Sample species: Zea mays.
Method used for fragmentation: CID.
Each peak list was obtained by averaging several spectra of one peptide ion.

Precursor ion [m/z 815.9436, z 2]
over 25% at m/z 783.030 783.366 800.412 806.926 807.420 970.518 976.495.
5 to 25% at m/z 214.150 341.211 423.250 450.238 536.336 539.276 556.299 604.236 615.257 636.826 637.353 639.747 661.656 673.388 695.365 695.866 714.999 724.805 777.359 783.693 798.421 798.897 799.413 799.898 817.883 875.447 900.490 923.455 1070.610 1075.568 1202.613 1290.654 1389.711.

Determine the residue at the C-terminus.
K, that is, lysine.

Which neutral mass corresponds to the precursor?
The expression (m/z − 1.00728) × 2 evaluates to 1629.873 Da.

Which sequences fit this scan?
QLVNTVTSDHLLYK
Match confidence: secure

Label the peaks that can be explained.
423.250 -> y3, 536.336 -> y4, 673.388 -> y5, 875.447 -> y7, 976.495 -> y8, 1075.568 -> y9, 1290.654 -> y11, 1389.711 -> y12, 695.365 -> y12(2+), 341.211 -> b3, 556.299 -> b5, 636.826 -> y11-H2O(2+), 539.276 -> b5-NH3, 637.353 -> b6-H2O, 214.150 -> a2, 806.926 -> precursor-H2O(2+), 807.420 -> precursor-NH3(2+), 695.866 -> y12(2+) iso1

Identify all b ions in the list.
b3 and b5.